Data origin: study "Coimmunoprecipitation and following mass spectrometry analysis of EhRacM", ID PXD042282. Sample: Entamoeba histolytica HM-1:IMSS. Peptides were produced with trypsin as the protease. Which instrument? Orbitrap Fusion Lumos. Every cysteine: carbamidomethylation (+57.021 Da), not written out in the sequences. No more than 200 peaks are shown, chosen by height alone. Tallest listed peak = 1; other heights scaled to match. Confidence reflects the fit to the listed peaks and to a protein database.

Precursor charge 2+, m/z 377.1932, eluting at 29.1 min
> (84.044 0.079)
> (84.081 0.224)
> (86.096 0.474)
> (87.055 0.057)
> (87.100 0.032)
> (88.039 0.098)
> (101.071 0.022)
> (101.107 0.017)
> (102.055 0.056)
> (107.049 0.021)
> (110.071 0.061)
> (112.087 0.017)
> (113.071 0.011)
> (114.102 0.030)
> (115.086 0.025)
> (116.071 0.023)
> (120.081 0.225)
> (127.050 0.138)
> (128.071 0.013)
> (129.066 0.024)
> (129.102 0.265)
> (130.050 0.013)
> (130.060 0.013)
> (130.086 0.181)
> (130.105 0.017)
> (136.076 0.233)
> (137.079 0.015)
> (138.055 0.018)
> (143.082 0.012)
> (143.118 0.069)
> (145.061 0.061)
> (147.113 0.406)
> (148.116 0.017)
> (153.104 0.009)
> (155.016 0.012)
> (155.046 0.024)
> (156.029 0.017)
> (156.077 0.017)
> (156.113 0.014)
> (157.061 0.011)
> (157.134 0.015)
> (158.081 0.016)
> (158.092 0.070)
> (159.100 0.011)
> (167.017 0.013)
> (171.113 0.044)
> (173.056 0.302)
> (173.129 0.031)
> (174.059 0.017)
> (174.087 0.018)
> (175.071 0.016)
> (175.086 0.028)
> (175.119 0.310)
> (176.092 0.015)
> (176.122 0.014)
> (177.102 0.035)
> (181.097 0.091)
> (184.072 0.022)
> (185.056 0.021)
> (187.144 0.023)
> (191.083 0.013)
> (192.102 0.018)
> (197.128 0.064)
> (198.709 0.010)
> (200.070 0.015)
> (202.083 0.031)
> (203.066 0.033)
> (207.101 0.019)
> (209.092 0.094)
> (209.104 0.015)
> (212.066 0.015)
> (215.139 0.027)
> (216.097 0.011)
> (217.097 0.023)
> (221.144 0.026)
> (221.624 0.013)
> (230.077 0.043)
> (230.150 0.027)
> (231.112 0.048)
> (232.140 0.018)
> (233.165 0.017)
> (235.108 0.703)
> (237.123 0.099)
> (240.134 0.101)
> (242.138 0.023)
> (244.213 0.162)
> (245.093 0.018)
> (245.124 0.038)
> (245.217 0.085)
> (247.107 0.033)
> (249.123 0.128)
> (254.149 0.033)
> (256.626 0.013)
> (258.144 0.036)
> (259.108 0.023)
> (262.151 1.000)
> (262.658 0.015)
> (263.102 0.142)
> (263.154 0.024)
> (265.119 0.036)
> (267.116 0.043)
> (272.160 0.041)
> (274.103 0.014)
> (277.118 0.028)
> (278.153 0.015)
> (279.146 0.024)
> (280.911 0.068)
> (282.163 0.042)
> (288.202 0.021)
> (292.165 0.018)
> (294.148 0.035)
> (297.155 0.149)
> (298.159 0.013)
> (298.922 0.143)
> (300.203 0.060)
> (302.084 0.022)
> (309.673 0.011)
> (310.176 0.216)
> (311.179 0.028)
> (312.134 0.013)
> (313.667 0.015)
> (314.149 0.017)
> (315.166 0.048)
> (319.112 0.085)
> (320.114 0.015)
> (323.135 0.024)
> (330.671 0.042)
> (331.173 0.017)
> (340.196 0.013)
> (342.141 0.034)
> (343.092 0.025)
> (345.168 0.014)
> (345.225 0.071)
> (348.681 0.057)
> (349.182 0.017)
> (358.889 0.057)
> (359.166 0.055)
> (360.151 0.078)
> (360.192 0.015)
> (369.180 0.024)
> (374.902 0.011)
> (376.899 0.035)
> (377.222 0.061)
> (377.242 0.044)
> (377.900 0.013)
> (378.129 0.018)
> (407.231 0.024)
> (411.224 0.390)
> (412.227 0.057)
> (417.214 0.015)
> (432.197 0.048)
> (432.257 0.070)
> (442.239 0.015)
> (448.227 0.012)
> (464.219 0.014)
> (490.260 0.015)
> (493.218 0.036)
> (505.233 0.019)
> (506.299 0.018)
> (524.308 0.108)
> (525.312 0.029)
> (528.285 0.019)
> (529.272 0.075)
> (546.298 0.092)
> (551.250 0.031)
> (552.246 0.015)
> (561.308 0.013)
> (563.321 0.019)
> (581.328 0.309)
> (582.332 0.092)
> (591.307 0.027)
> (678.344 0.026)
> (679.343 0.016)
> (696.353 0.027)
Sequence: GN[Deamidated]GLTYK [very high, 99%]
Molecular formula: C33H52N8O12; Calculated monoisotopic mass: 752.3705 Da; Error: +1.8 ppm; Bond coverage: 6 of 6; From protein: Peptidyl-prolyl cis-trans isomerase (EHI_125840, A0A8U0WPD6); Residues: 45-51; Species: Entamoeba histolytica; Neutral mass: 752.372 Da; Stretches of unproven order: none
Peaks accounted for:
| m/z | ion |
|---|---|
| 147.113 | y1 |
| 310.176 | y2 |
| 411.224 | y3 |
| 524.308 | y4 |
| 262.658 | y4(2+) |
| 581.328 | y5 |
| 696.353 | y6 |
| 348.681 | y6(2+) |
| 173.056 | b2 |
| 230.077 | b3 |
| 129.102 | y1-H2O |
| 130.086 | y1-NH3 |
| 292.165 | y2-H2O |
| 506.299 | y4-H2O |
| 563.321 | y5-H2O |
| 282.163 | y5-H2O(2+) |
| 678.344 | y6-H2O |
| 155.046 | b2-H2O |
| 156.029 | b2-NH3 |
| 212.066 | b3-H2O |
| 145.061 | a2 |
| 202.083 | a3 |
| 254.149 | int(GLT-H2O) |
| 272.160 | int(GLT) |
| 84.081 | imm K-NH3 |
| 86.096 | imm L/I |
| 101.107 | imm K |
| 136.076 | imm Y |
| 87.100 | imm L/I M+1 |
| 137.079 | imm Y M+1 |
| 148.116 | y1 M+1 |
| 174.059 | b2 M+1 |
| 311.179 | y2 M+1 |
| 349.182 | y6(2+) M+1 |
| 412.227 | y3 M+1 |
| 525.312 | y4 M+1 |
| 582.332 | y5 M+1 |
| 679.343 | y6-H2O M+1 |